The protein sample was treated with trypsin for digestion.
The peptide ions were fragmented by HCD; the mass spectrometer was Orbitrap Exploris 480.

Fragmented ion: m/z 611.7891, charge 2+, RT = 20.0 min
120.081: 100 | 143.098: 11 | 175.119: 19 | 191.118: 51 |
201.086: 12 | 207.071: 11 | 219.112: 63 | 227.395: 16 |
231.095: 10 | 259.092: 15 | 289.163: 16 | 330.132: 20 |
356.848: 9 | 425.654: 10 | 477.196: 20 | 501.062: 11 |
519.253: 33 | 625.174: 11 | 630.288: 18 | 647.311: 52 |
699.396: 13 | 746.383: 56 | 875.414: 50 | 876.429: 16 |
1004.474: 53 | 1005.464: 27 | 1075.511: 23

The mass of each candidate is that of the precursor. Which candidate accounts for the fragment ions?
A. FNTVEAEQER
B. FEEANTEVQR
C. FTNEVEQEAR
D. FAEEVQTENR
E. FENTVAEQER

Best fit: D
Per candidate, the matched b and y ions number 2 for A, 4 for B, 2 for C, 10 for D and 2 for E.

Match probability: 99%
Fragment matches:
imm(F)	120.081
y1	175.119
a2	191.118
internal-AE	201.086
b2	219.112
internal-TE	231.095
internal-EE	259.092
y2	289.163
internal-AEE	330.132
b4	477.196
y4	519.253
y5-NH3	630.288
y5	647.311
y6	746.383
y7	875.414
y8	1004.474
y9	1075.511